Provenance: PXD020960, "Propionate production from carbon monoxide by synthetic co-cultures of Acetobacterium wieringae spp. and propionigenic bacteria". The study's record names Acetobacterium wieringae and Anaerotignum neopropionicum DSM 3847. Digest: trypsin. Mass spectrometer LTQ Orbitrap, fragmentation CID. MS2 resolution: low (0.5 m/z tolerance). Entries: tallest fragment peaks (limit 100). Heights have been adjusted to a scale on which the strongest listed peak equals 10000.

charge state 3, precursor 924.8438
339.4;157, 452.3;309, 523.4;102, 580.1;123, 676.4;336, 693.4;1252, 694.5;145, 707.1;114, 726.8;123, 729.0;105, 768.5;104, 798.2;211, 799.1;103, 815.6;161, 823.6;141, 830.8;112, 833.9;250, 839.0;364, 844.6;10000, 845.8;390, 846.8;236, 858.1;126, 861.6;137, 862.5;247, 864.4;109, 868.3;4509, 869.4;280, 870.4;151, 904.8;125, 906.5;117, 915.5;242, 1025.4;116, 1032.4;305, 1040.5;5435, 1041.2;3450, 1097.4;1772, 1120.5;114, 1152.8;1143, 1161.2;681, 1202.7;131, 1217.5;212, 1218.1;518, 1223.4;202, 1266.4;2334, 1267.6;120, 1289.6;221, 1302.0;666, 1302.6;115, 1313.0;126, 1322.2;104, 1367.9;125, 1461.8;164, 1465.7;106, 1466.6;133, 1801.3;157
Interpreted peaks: [(1040.5, "y18++"), (1097.4, "y19++ +I"), (1161.2, "y20++ +Q"), (1218.1, "y21++ +L"), (1266.4, "y22++ +P"), (844.6, "y22+++"), (1302.0, "y23++ +A"), (868.3, "y23+++"), (452.3, "b5"), (693.4, "b7 +QI"), (915.5, "y8-NH3"), (1289.6, "y11-NH3"), (676.4, "b7-NH3"), (694.5, "b7 isotope")]
Proposed peptide: AVAPLQIPFNDENGNFIGFINLIKK
Estimated confidence: strong
Modified residues: none
Molecular formula: C130H202N32O35
Theoretical neutral mass: 2771.5010 Da
Explained intensity: 72%
Cleavages seen: 6 of 24
Protein: Elongation factor G (fusA_1, A0A136WF04)
Residues: 157-181
Order not shown by the fragments: A1-V2, P8-K25